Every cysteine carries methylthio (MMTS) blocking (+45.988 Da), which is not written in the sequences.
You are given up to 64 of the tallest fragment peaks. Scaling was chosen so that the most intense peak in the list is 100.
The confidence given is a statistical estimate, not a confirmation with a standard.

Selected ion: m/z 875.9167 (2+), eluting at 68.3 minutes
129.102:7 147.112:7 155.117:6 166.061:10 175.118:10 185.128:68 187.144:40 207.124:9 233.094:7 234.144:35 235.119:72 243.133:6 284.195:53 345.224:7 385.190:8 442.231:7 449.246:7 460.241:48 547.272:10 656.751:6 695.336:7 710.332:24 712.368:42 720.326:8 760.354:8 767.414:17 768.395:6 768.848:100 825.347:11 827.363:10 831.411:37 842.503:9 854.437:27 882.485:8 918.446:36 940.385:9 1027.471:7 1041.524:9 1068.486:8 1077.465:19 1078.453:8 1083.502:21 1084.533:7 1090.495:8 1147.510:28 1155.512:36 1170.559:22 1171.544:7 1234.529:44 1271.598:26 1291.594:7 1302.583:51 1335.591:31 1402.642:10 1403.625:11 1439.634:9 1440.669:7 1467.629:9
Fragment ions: y1 +K (147.112), y2 +S (234.144), y4 +PE (460.241), y5 +S (547.272), y6 +Y (710.332), y7 +D (825.347), y8 +D (940.385), y9 +K (1068.486), y10 +S (1155.512), y11 +F (1302.583), y12 +H (1439.634), y12^2+ (720.326), y13^2+ +P (768.848), b4 (449.246), b11 (1291.594), y1-H2O (129.102), y4-H2O (442.231), a2 (187.144), a3 (284.195), internal PH-CO (207.124), internal PH (235.119)
Candidate sequences:
1. TLPHFSKDDYSPESK: 0.99
Chemical formula: C78H115N19O27
Calculated mass: 1749.8210 Da
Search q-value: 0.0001
Protein match: DNA-directed RNA polymerase II subunit RPB1 (RPO21, P04050)
Taxon: Saccharomyces cerevisiae
Observed mass: 1749.819 Da

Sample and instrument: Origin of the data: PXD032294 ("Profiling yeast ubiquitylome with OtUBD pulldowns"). The sample derives from Saccharomyces cerevisiae. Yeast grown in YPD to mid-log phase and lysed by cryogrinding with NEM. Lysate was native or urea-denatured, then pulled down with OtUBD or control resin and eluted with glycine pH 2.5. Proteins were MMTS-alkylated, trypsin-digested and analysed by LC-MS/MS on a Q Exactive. Recorded for this sample: material: whole cell lysate, affinity pulldown eluate; medium: YPD; time: mid-exponential phase. Protease used: trypsin. For these measurements the instrument was Q Exactive.